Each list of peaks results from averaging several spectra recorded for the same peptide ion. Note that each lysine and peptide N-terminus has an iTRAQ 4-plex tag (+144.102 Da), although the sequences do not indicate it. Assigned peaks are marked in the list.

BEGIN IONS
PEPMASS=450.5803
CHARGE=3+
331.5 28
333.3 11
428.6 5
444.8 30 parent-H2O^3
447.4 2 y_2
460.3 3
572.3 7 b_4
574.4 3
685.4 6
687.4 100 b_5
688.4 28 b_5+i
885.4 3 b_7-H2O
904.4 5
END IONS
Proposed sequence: NAELDSEKR (0.90)
Mods: only the fixed ones | Chemical formula: C50[13C]6H96N16[15N]2O20 | Calculated monoisotopic mass: 1348.7190 Da | Bonds covered: 3 of 8

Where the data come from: Organism(s): Arabidopsis thaliana. Fragmentation used: CID. MS2 resolution: low (0.5 m/z tolerance).